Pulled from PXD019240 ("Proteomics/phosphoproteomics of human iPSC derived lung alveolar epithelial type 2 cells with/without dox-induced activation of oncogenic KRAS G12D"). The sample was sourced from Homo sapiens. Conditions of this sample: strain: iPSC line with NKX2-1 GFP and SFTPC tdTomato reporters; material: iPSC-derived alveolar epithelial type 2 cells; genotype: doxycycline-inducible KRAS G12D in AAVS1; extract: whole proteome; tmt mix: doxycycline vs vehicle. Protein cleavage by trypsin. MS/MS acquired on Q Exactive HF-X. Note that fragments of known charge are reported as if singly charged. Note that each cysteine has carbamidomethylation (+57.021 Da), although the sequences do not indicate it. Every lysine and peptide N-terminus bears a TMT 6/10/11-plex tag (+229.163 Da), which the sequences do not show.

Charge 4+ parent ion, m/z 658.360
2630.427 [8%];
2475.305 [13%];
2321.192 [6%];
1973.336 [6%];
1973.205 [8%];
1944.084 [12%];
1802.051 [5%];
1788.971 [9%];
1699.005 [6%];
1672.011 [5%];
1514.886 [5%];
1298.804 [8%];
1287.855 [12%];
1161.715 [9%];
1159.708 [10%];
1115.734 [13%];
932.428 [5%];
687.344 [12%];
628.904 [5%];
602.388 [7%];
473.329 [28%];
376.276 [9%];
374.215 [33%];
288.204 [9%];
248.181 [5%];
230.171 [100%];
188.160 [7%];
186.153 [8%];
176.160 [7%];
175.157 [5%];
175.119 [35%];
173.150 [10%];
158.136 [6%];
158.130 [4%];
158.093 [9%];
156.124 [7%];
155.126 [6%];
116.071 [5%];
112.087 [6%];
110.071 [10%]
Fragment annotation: R-NH3 immonium 112.087, y1-NH3 158.093, y1 175.119, tag ion 230.171, y3 374.215, y6 687.344, y8 932.428, b10 1699.005, b12 1944.084, precursor 2630.427
First choice: STSSTKSGKFMNPTDQAR (prob. 60%)